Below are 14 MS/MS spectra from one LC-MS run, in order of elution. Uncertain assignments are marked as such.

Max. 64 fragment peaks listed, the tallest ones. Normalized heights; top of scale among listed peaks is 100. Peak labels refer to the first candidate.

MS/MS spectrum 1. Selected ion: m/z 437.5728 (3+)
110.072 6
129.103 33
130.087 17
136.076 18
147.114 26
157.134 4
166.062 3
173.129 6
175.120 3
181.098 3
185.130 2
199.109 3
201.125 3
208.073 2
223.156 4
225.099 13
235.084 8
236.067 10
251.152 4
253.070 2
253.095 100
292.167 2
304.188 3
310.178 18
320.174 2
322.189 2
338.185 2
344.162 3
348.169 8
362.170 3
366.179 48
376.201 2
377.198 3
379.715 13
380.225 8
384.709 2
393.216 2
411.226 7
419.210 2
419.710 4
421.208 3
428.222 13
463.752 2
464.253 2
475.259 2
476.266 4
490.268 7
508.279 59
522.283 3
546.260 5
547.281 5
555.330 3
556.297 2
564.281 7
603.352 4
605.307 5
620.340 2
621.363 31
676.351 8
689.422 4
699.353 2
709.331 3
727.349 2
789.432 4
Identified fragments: 175.120 y1 +R; 377.198 y3 +MA; 476.266 y4 +V; 605.307 y5 +E; 676.351 y6 +A; 789.432 y7 +L; 463.752 y8^2+ +H; 556.297 y10^2+ +QG; 620.340 y11^2+ +K; 522.283 b5; 547.281 y10-H2O^2+; 110.072 immonium H; 464.253 y8^2+ 13C
Possible sequences:
  AKQGHLAEVMAR (0.90)
Mass error: +3.1 ppm; Intensity explained: 8%; Bond coverage: 9 of 11; Species: Acididesulfobacillus acetoxydans; Observed mass: 1309.697 Da
Probable second peptide in the scan: DHIPTYK [z=2] - 147.114 y1; 253.095 b2; 310.178 y2; 366.179 b3; 411.226 y3; 508.279 y4; 564.281 b5; 621.363 y5; 727.349 b6

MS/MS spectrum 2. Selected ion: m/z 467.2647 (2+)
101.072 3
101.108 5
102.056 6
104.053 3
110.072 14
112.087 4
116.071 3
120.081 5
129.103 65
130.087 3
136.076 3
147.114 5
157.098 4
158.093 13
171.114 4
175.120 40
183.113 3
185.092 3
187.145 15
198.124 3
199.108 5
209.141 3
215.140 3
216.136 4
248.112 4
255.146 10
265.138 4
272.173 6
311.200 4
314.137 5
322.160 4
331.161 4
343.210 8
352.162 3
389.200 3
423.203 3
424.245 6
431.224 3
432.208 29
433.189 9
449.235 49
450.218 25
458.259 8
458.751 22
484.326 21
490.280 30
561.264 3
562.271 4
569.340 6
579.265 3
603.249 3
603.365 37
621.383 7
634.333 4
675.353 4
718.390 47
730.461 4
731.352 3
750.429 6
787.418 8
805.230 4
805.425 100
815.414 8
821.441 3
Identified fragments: 175.120 y1 +R; 272.173 y2 +P; 343.210 y3 +A; 490.280 y4 +F; 603.365 y5 +L; 718.390 y6 +D; 805.425 y7 +S; 216.136 b2 +KS; 331.161 b3 +D; 158.093 y1-NH3; 255.146 y2-NH3; 787.418 y7-H2O; 198.124 b2-H2O; 199.108 b2-NH3; 314.137 b3-NH3; 101.108 a1; 458.259 precursor-H2O^2+; 458.751 precursor-NH3^2+; 112.087 immonium R-NH3; 120.081 immonium F
Possible sequences:
  KSDLFAPR (0.99)
Mass error: +7.4 ppm; Intensity explained: 50%; Bond coverage: 7 of 7; Species: Acididesulfobacillus acetoxydans; Observed mass: 932.515 Da

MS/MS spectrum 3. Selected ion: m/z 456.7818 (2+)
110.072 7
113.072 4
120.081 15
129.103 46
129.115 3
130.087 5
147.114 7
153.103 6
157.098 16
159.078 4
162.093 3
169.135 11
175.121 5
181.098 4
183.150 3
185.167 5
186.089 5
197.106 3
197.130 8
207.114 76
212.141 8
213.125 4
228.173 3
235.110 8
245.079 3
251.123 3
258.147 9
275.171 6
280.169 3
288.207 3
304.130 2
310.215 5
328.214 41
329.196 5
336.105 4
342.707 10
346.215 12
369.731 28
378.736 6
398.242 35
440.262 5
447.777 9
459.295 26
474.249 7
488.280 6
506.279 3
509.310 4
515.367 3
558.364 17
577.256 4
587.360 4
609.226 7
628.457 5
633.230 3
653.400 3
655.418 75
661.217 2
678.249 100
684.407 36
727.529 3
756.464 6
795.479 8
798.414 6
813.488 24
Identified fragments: 147.114 y1 +K; 275.171 y3 +GA; 346.215 y4 +A; 459.295 y5 +L; 558.364 y6 +V; 655.418 y7 +P; 328.214 y7^2+; 756.464 y8 +T; 378.736 y8^2+; 813.488 y9 +G; 157.098 b2 +VG; 258.147 b3 +T; 130.087 y1-NH3; 369.731 y8-H2O^2+; 795.479 y9-H2O; 398.242 y9-H2O^2+; 129.103 a2; 447.777 precursor-H2O^2+; 159.078 GT internal; 169.135 PV-CO internal; 197.130 PV internal; 310.215 PVL internal; 509.310 PVLAGA internal
Possible sequences:
  VGTPVLAGAK (0.99)
Mass error: +5.5 ppm; Intensity explained: 51%; Bond coverage: 8 of 9; Species: Acididesulfobacillus acetoxydans; Observed mass: 911.549 Da

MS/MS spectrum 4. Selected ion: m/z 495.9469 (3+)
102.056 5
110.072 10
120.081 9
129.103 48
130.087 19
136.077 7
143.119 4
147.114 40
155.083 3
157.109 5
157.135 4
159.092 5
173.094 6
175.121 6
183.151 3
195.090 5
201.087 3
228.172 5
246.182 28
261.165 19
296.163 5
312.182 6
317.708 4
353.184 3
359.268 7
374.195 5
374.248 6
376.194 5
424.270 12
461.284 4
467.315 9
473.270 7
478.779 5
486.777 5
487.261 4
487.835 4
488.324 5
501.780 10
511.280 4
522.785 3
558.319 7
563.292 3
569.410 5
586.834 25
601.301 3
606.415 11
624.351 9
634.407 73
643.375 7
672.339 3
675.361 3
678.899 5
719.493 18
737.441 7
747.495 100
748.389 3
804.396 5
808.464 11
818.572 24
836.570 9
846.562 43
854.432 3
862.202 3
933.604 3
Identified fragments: 147.114 y1 +K; 374.248 y3 +AR; 461.284 y4 +S; 624.351 y5 +Y; 737.441 y6 +I; 808.464 y7 +A; 473.270 y8^2+ +H; 501.780 y9^2+ +G; 558.319 y10^2+ +L; 586.834 y11^2+ +G; 643.375 y12^2+ +L; 678.899 y13^2+ +A; 201.087 b2 +EA; 129.103 y1-H2O; 130.087 y1-NH3; 296.163 b3-H2O; 353.184 b4-H2O; 102.056 a1; 173.094 a2; 110.072 immonium H; 136.077 immonium Y
Possible sequences:
  EALGLGHAIYSARK (0.99)
Mass error: +6.0 ppm; Intensity explained: 33%; Bond coverage: 12 of 13; Species: Acididesulfobacillus acetoxydans; Observed mass: 1484.819 Da
Probable second peptide in the scan: RPAVPILVK [z=2] - 246.182 y2; 359.268 y3; 424.270 b4; 634.407 b6; 747.495 b7; 836.570 y8; 846.562 b8

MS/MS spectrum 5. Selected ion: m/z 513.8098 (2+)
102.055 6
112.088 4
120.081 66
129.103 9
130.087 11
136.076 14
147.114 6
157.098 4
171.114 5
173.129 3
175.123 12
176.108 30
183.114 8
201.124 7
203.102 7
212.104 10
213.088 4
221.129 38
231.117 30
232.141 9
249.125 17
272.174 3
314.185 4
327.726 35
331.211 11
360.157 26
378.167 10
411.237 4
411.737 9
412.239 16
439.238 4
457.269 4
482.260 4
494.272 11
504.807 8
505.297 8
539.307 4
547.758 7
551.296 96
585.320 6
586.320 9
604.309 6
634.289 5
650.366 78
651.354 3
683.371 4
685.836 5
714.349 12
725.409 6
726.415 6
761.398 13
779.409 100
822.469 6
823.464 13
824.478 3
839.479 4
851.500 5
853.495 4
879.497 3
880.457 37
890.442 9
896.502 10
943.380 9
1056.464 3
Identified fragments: 272.174 y2 +PR; 327.726 y5^2+ +LRL; 457.269 y8^2+ +GSD; 171.114 b2 +LG; 839.479 y7-NH3; 896.502 y8-NH3; 504.807 precursor-H2O^2+; 505.297 precursor-NH3^2+; 112.088 immonium R-NH3
Possible sequences:
  LGSDLRLPR (0.90)
Mass error: +6.7 ppm; Intensity explained: 9%; Bond coverage: 4 of 8; Species: Acididesulfobacillus acetoxydans; Observed mass: 1025.605 Da
Probable second peptide in the scan: FTEVGYVGR [z=2] - 232.141 y2; 249.125 b2; 331.211 y3; 378.167 b3; 494.272 y4; 551.296 y5; 650.366 y6; 779.409 y7; 880.457 y8

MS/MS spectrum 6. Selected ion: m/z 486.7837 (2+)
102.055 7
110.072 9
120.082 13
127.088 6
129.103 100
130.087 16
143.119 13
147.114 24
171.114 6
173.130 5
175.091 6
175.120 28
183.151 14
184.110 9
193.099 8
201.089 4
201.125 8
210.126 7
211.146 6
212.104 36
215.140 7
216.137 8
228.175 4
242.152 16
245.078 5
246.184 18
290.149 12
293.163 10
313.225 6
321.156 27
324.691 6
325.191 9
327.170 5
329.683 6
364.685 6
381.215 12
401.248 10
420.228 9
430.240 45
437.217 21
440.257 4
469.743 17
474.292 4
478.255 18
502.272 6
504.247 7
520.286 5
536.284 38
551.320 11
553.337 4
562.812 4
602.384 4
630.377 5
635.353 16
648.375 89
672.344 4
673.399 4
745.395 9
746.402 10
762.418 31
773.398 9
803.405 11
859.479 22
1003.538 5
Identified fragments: 147.114 y1 +K; 381.215 y3 +FS; 551.320 y5 +GI; 648.375 y6 +P; 324.691 y6^2+; 762.418 y7 +N; 859.479 y8 +P; 430.240 y8^2+; 211.146 b2 +LP; 325.191 b3 +N; 129.103 y1-H2O; 130.087 y1-NH3; 216.137 y2-H2O; 745.395 y7-NH3; 183.151 a2; 502.272 PGIFS internal; 120.082 immonium F
Possible sequences:
  LPNPGIFSK (0.99)
Mass error: +9.1 ppm; Intensity explained: 46%; Bond coverage: 6 of 8; Species: Acididesulfobacillus acetoxydans; Observed mass: 971.553 Da

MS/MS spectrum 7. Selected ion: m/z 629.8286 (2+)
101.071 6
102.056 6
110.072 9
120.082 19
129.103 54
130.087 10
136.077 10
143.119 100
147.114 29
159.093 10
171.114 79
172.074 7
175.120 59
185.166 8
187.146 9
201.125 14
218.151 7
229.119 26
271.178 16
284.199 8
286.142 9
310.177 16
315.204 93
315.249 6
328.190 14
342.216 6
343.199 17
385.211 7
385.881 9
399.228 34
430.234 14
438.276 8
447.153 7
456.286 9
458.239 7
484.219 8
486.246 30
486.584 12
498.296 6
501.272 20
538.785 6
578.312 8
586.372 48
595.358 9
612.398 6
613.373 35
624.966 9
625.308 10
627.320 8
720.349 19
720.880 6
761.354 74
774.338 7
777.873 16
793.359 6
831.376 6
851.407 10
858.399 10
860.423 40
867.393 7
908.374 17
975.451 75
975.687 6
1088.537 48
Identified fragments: 147.114 y1 +K; 218.151 y2 +A; 315.204 y3 +P; 430.234 y4 +D; 501.272 y5 +A; 761.354 y7 +ME; 860.423 y8 +V; 975.451 y9 +D; 1088.537 y10 +I; 171.114 b2 +AV; 284.199 b3 +I; 399.228 b4 +D; 498.296 b5 +V; 129.103 y1-H2O; 130.087 y1-NH3; 201.125 y2-NH3; 143.119 a2; 229.119 ID internal; 328.190 VID internal; 102.056 immonium E
Possible sequences:
  AVIDVMEADPAK (0.99)
Mass error: +12.0 ppm; Intensity explained: 57%; Bond coverage: 9 of 11; Species: Acididesulfobacillus acetoxydans; Observed mass: 1257.643 Da

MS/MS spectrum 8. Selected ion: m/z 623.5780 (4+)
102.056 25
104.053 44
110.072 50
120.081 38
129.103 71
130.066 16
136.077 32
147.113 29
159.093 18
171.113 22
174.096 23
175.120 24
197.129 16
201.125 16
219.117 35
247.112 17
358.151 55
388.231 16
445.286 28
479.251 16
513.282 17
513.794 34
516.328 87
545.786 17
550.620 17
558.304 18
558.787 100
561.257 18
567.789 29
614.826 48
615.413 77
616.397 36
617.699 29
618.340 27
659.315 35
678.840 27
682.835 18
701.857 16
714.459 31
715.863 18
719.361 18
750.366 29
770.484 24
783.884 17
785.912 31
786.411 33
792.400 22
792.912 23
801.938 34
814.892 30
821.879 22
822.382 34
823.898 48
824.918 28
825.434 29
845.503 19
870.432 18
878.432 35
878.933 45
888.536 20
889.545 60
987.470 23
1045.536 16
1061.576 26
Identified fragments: 147.113 y1 +K; 445.286 y4 +AAR; 516.328 y5 +A; 714.459 y7 +VV; 845.503 y8 +M; 1061.576 y10 +SE; 247.112 b2 +M[Oxidation]V; 561.257 b10^2+; 659.315 b12^2+ +PV; 715.863 b13^2+ +L; 823.898 b15^2+ +SE; 129.103 y1-H2O; 750.366 b14-H2O^2+; 814.892 b15-H2O^2+; 219.117 a2; 102.056 immonium E; 104.053 immonium M; 110.072 immonium H
Possible sequences:
  M[Oxidation]VNIAMHGHNPVLSEMVVAAARK (0.80)
  MVNIAM[Oxidation]HGHNPVLSEMVVAAARK (0.05)
The peaks do not settle the modification site.
Species: Acididesulfobacillus acetoxydans; Observed mass: 2490.283 Da

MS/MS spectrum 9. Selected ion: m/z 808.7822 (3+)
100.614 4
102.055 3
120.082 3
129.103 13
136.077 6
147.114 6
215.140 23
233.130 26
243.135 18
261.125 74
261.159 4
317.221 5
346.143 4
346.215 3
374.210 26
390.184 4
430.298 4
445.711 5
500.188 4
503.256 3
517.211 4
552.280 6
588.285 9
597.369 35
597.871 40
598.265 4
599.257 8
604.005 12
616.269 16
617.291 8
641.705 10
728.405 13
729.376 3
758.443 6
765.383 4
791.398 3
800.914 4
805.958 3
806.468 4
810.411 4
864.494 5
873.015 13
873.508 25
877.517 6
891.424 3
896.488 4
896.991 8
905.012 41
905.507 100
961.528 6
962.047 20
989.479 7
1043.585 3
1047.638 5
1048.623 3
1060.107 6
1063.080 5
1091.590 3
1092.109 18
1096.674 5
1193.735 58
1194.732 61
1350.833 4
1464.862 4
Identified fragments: 147.114 y1 +K; 317.221 y3 +GL; 430.298 y4 +I; 758.443 y7 +AQE; 1096.674 y10 +PLK; 1193.735 y11 +P; 597.369 y11^2+; 805.958 y15^2+; 905.012 y17^2+ +PT; 961.528 y18^2+ +I; 1091.590 y20^2+ +PY; 243.135 b2 +LE; 503.256 b4 +PY; 129.103 y1-H2O; 896.488 y17-NH3^2+; 215.140 a2; 346.143 PTM[Oxidation] internal; 374.210 PYI internal; 517.211 PTM[Oxidation]NG internal; 102.055 immonium E; 136.077 immonium Y; 597.871 y11^2+ 13C; 896.991 y17-NH3^2+ 13C; 1194.732 y11 13C
Possible sequences:
  LEPYIPTM[Oxidation]NGVPPLKAQEIGLK (0.90)
Mass error: +4.7 ppm; Intensity explained: 45%; Bond coverage: 10 of 21; Species: Acididesulfobacillus acetoxydans; Observed mass: 2423.325 Da

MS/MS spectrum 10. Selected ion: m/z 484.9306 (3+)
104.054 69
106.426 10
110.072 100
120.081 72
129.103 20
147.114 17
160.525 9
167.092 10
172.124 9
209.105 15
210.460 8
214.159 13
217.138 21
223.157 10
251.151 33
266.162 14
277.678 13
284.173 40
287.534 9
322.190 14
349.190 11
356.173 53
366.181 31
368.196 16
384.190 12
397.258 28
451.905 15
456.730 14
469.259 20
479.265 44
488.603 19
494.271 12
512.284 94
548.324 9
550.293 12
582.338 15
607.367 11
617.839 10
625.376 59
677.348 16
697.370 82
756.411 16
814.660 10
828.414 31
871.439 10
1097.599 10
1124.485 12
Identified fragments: 147.114 y1 +K; 284.173 y2 +H; 397.258 y3 +L; 512.284 y4 +D; 625.376 y5 +L; 756.411 y6 +M; 871.439 y7 +D; 1097.599 y9 +LL; 617.839 y10^2+ +H; 356.173 b3 +FAH; 469.259 b4 +L; 582.338 b5 +L; 697.370 b6 +D; 349.190 b6^2+; 828.414 b7 +M; 129.103 y1-H2O; 266.162 y2-H2O; 494.271 y4-H2O; 209.105 AH internal; 223.157 HL-CO internal; 251.151 HL internal; 322.190 AHL internal; 366.181 DLH internal; 479.265 HLLD internal; 104.054 immonium M; 110.072 immonium H; 120.081 immonium F
Possible sequences:
  FAHLLDMLDLHK (0.99)
Mass error: +7.2 ppm; Intensity explained: 79%; Bond coverage: 10 of 11; Species: Acididesulfobacillus acetoxydans; Observed mass: 1451.770 Da

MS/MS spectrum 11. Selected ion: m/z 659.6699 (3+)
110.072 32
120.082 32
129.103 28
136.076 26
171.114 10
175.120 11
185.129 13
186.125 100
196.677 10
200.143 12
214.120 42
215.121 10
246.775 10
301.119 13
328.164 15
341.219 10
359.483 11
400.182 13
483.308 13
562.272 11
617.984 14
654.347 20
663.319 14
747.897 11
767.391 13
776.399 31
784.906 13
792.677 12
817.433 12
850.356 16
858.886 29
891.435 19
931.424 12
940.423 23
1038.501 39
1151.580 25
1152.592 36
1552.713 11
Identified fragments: 175.120 y1 +R; 562.272 y4 +HSY; 663.319 y5 +T; 776.399 y6 +I; 891.435 y7 +D; 1038.501 y8 +F; 1151.580 y9 +I; 214.120 b2 +NV; 328.164 b3 +N; 186.125 a2; 341.219 QVI internal; 400.182 VGDQ internal; 110.072 immonium H; 120.082 immonium F; 136.076 immonium Y; 215.121 b2 13C; 1152.592 y9 13C
Possible sequences:
  NVNVGDQVIFDITHSYR (0.99)
Mass error: +6.4 ppm; Intensity explained: 60%; Bond coverage: 9 of 16; Species: Acididesulfobacillus acetoxydans; Observed mass: 1975.988 Da

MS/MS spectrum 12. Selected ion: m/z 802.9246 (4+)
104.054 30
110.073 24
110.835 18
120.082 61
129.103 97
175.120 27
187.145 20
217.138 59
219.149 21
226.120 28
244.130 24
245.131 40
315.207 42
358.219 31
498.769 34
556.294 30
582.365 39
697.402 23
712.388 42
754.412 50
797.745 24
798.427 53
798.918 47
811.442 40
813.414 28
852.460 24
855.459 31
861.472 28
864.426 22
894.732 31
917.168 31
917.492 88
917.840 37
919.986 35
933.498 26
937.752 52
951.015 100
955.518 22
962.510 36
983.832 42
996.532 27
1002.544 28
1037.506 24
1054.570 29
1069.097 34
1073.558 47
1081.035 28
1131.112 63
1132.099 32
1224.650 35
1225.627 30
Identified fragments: 315.207 y3 +PAK; 582.365 y6 +PVA; 697.402 y7 +D; 855.459 y9 +SA; 1002.544 y10 +F; 1073.558 y11 +A; 556.294 b5; 811.442 b8 +VGV; 996.532 b10 +QG; 498.769 b10^2+; 1224.650 b12 +LD; 129.103 y1-H2O; 712.388 y15-H2O^2+; 798.427 precursor-H2O^4+; 358.219 PFL internal; 120.082 immonium F
Possible sequences:
  RAAQEVGVQGLDPFLEGPTAVAFSADPVAPAK (0.90)
Mass error: +4.0 ppm; Intensity explained: 34%; Bond coverage: 10 of 31; Species: Acididesulfobacillus acetoxydans; Observed mass: 3207.669 Da

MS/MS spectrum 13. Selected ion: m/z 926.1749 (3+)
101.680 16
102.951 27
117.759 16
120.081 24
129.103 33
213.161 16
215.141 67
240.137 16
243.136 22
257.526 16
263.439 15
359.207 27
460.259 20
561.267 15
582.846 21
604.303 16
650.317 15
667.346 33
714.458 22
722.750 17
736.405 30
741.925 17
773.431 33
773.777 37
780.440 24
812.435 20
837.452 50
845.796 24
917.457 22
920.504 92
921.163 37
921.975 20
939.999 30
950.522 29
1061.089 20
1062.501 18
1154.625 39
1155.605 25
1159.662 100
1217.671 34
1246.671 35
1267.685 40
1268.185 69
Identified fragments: 359.207 y3 +PSR; 460.259 y4 +T; 736.405 y6 +YL; 837.452 y7 +T; 950.522 y8 +L; 1154.625 y10 +GF; 939.999 y17^2+; 1159.662 y21^2+; 1267.685 y23^2+ +TD; 243.136 b2 +EI; 215.141 a2; 920.504 precursor-NH3^3+; 120.081 immonium F; 1268.185 y23^2+ 13C
Possible sequences:
  EITDPTLKRPSAELAGFLTYLTPSR (0.90)
Mass error: +8.0 ppm; Intensity explained: 49%; Bond coverage: 9 of 24; Observed mass: 2775.503 Da

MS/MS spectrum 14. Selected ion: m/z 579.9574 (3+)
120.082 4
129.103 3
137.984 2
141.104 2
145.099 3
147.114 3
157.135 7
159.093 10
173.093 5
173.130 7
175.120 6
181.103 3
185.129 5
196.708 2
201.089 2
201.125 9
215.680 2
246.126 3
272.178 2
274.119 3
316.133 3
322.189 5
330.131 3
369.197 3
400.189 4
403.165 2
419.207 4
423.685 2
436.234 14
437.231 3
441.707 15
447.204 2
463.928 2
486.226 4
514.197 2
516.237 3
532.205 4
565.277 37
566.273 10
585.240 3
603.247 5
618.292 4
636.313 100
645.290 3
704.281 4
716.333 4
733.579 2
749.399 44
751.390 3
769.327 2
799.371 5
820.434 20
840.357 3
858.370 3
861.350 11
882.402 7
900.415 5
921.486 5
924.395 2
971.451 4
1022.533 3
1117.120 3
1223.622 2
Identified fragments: 175.120 y1 +R; 322.189 y2 +F; 436.234 y3 +N; 565.277 y4 +E; 636.313 y5 +A; 749.399 y6 +I; 820.434 y7 +A; 921.486 y8 +T; 1022.533 y9 +T; 201.125 b2 +IS; 645.290 b5 +WEE; 716.333 b6 +A; 419.207 y3-NH3; 369.197 b3-H2O; 799.371 b7-H2O; 900.415 b8-H2O; 971.451 b9-H2O; 173.130 a2; 145.099 AT-CO internal; 157.135 AI-CO internal; 173.093 AT internal; 185.129 AI internal; 201.089 EA internal; 246.126 SW-CO internal; 274.119 SW internal; 316.133 WE internal; 330.131 EEA internal; 403.165 SWE internal; 532.205 SWEE internal; 120.082 immonium F; 159.093 immonium W
Possible sequences:
  ISWEEATTAIAENFR (0.99)
Mass error: +7.7 ppm; Intensity explained: 73%; Bond coverage: 11 of 14; Species: Acididesulfobacillus acetoxydans; Observed mass: 1736.850 Da

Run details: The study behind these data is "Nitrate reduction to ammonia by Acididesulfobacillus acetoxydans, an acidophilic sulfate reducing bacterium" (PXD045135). The sample was prepared from Acididesulfobacillus acetoxydans. The sample: strain: DSM 29876; material: cells; medium: anoxic basal medium with glycerol and yeast extract; time: mid-exponential phase; treatment: nitrate as electron acceptor (20 mM nitrate). The proteins underwent trypsin digestion. Fragmentation was carried out by HCD, with Orbitrap Exploris 480 as the instrument.